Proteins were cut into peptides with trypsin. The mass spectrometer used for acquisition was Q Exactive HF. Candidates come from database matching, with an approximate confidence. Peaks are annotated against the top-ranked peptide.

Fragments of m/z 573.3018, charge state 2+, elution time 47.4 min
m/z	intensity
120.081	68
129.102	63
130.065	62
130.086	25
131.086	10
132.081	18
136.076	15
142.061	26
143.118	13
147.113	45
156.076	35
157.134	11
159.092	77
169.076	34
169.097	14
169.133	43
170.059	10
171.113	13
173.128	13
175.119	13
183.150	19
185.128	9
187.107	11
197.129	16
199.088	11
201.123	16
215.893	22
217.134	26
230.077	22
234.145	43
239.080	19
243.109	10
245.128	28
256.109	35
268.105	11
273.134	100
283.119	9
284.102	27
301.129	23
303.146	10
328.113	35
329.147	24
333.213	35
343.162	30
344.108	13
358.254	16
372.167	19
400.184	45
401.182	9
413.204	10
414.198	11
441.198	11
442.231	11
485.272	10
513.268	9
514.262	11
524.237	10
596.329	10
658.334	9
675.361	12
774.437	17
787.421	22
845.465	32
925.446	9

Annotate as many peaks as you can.
* 147.11 = y_1+
* 234.15 = y_2+
* 333.21 = y_3+
* 675.36 = y_6+
* 774.44 = y_7+
* 845.47 = y_8+
* 301.13 = b_2+
* 372.17 = b_3+
* 129.10 = y_1-H2O+
* 130.09 = y_1-NH3+
* 658.33 = y_6-NH3+
* 283.12 = b_2-H2O+
* 284.10 = b_2-NH3+
* 273.13 = a_2+
* 329.15 = internal VND
* 343.16 = internal NDI
* 400.18 = internal AVND
* 442.23 = internal VNDI
* 159.09 = imm(W)

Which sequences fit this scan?
NWAVNDIVSK, 99%

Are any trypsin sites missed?
Zero missed sites.

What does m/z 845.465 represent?
Ion y_8+ is the peak at m/z 845.465: the last 8 residues (AVNDIVSK), charge 1+.

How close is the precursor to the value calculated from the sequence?
theoretical_mz=573.3011; error=+1.2 ppm.

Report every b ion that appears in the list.
b2 and b3.